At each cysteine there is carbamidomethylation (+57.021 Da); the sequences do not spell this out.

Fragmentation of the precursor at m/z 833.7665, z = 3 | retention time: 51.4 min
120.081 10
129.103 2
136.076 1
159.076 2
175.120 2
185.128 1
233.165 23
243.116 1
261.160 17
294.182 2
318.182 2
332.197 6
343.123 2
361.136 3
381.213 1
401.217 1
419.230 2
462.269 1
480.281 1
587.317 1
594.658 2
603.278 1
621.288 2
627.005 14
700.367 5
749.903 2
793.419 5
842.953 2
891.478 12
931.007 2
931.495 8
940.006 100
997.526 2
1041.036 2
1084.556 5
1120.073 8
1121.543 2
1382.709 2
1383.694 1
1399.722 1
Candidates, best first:
* FLASSDPPVSVPEMLGLQNRWR: 0.99
Molecular formula: C112H175N31O32S; Precursor mass error: +1.5 ppm; Precursor neutral mass: 2498.278 Da
Annotated peaks: 120.081 F immonium, 159.076 internal AS, 175.120 y1, 185.128 internal LA, 233.165 a2, 261.160 b2, 294.182 internal PPV, 332.197 b3, 361.136 internal ASSD, 381.213 internal PPVS, 401.217 b4-H2O, 419.230 b4, 480.281 internal PPVSV, 587.317 y9 2+, 603.278 b6-H2O, 621.288 b6, 700.367 y11 2+, 749.903 y12 2+, 793.419 y13 2+, 842.953 y14 2+, 891.478 y15 2+, 931.007 y16-H2O 2+, 931.495 y16-NH3 2+, 940.006 y16 2+, 997.526 y17 2+, 1041.036 y18 2+, 1084.556 y19 2+, 1120.073 y20 2+, 1382.709 y11-NH3, 1399.722 y11

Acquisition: Recorded for this sample: run type: standard. Ions fragmented via HCD. These are synthetic peptides, not a digest.